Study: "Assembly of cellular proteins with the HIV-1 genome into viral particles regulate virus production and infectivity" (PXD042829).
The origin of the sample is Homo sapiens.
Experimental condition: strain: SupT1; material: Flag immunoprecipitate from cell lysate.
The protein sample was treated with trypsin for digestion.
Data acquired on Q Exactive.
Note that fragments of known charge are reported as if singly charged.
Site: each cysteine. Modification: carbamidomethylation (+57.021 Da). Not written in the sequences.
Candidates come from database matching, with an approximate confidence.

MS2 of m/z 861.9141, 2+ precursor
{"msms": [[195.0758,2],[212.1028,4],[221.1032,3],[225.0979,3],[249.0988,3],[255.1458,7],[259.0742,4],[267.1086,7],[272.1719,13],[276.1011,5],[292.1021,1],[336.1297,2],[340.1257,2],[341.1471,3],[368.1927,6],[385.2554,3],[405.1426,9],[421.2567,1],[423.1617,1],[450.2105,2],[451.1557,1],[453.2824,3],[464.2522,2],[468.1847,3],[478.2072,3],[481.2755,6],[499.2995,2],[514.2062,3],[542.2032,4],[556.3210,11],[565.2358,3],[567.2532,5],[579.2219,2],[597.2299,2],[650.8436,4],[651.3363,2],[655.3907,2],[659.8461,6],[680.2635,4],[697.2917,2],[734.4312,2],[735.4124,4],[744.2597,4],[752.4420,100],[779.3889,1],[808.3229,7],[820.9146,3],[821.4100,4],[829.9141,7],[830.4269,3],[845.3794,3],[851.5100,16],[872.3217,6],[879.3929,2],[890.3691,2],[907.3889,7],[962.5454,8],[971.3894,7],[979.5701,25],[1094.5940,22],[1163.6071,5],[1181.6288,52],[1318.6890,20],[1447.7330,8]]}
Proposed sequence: M[+15.9949]QEHSDQVPVGNIPR, very strong
Elemental formula: C71H115N23O25S; Calculated monoisotopic mass: 1721.8155 Da; Error: -1.1 ppm; Explained intensity: 90%; Bonds covered: 12 of 14; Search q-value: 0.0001; Protein: DNA replication licensing factor MCM7 (MCM7, P33993); Observed mass: 1721.814 Da; Residues whose order the peaks leave open: M1-Q2, P14-R15
Fragment annotation: {"272.1719": "y2", "385.2554": "y3", "499.2995": "y4", "556.3210": "y5", "655.3907": "y6", "752.4420": "y7", "851.5100": "y8", "979.5701": "y9", "1094.5940": "y10", "1181.6288": "y11", "1318.6890": "y12", "659.8461": "y12++", "1447.7330": "y13", "276.1011": "b2", "405.1426": "b3", "542.2032": "b4", "744.2597": "b6", "872.3217": "b7", "971.3894": "b8", "255.1458": "y2-NH3", "735.4124": "y7-NH3", "962.5454": "y9-NH3", "1163.6071": "y11-H2O", "650.8436": "y12-H2O++", "651.3363": "y12-NH3++", "779.3889": "y14-H2O++", "212.1028": "b2-CH4SO", "259.0742": "b2-NH3", "341.1471": "b3-CH4SO", "478.2072": "b4-CH4SO", "565.2358": "b5-CH4SO", "680.2635": "b6-CH4SO", "808.3229": "b7-CH4SO", "907.3889": "b8-CH4SO", "514.2062": "a4", "829.9141": "parent-CH4SO++", "225.0979": "int(HS)", "249.0988": "int(EH-H2O)", "267.1086": "int(EH)", "340.1257": "int(HSD)", "368.1927": "int(PVGN)", "468.1847": "int(HSDQ)", "481.2755": "int(PVGNI)"}